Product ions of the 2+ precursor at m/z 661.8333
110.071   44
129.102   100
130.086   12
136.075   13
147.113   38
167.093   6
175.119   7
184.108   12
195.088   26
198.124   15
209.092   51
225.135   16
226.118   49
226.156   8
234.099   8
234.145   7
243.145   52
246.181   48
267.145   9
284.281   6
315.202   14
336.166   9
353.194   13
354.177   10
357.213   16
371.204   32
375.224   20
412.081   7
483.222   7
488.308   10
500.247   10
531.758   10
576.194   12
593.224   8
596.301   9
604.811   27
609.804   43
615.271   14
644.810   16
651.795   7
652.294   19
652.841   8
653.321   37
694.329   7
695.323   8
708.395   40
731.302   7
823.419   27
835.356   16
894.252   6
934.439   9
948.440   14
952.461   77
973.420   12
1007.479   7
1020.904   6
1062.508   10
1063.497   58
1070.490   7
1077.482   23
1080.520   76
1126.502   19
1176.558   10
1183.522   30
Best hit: NKQEDGYIEVK (high)
Molecular formula: C57H91N15O21
Explained intensity: 66%
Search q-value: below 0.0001
Marked peaks:
y1-H2O: 129.102
y1-NH3: 130.086
immonium Y: 136.075
y1: 147.113
b2-H2O: 225.135
b2-NH3: 226.118
b2: 243.145
y2: 246.181
b3-H2O: 353.194
b3-NH3: 354.177
y3-H2O: 357.213
b3: 371.204
y3: 375.224
b4-NH3: 483.222
y4: 488.308
b4: 500.247
y9-H2O 2+: 531.758
y10-NH3 2+: 596.301
y10 2+: 604.811
b5: 615.271
precursor-NH3 2+: 653.321
y6: 708.395
y7: 823.419
b7: 835.356
b8: 948.440
y8: 952.461
y9-H2O: 1062.508
y9-NH3: 1063.497
b9: 1077.482
y9: 1080.520
b10: 1176.558

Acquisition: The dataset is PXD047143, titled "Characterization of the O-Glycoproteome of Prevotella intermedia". Sample from Prevotella intermedia ATCC 25611 = DSM 20706. Recorded for this sample: strain: ATCC 25611. Proteins were proteolysed with trypsin. Acquired on Orbitrap Fusion Lumos.